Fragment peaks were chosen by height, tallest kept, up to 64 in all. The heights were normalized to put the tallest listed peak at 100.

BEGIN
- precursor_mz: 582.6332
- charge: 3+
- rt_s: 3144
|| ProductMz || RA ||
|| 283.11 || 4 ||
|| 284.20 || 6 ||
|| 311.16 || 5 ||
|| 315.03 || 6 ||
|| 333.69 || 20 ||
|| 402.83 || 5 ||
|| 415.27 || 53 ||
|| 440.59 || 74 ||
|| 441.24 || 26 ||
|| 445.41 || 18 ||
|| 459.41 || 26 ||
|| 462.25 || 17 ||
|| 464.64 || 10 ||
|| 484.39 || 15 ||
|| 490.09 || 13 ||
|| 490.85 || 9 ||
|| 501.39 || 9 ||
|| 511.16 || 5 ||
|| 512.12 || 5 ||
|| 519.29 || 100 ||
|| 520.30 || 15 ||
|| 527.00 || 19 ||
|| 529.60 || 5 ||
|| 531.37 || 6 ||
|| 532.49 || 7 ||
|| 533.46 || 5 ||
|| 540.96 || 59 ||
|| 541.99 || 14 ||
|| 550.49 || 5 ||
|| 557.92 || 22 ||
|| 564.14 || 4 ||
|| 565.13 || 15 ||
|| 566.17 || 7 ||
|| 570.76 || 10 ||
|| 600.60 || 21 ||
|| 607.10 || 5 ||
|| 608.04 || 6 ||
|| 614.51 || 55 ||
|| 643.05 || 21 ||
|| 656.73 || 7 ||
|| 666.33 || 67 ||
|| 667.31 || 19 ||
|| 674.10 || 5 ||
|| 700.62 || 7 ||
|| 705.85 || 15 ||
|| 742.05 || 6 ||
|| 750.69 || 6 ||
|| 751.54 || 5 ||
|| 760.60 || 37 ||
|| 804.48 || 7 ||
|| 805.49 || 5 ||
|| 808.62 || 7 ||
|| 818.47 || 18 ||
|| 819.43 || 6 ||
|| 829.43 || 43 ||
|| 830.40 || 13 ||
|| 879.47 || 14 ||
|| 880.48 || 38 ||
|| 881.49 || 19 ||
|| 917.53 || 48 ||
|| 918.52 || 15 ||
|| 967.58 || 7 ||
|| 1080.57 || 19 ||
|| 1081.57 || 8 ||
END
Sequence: LLPHEDIVYFGDTAR
Probability correct: 99%
Modifications: none | Elemental formula: C80H120N20O24 | Monoisotopic mass: 1744.8784 Da | Mass error: -0.4 ppm | Explained intensity: 57% | Measured neutral mass: 1744.878 Da
Assignments: y6 2+ (333.69) | y7 2+ (415.27) | b8 2+ (459.41) | y4 (462.25) | y8 2+ (464.64) | y5 (519.29) | y5 13C (520.30) | b9 2+ (540.96) | b10 2+ (614.51) | b11 2+ (643.05) | y6 (666.33) | y6 13C (667.31) | y13 2+ (760.60) | b7 (818.47) | b7 13C (819.43) | y7 (829.43) | y7 13C (830.40) | b8 (917.53) | b8 13C (918.52) | b9 (1080.57) | b9 13C (1081.57)

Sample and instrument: Sample details: run type: fraction series; organism: Methanosaeta and Candidatus Velamenicoccus archaeovorus (enrichment culture); material: cells; medium: methanogenic medium with limonene as carbon source; extract: 10 000 S pellet (10kS cells); fraction: gel slice 01. Proteins were subjected to digestion with trypsin. The instrument in this experiment was LTQ Orbitrap Velos; ions were fragmented by CID. Expect fragment mass errors of up to 0.5 m/z.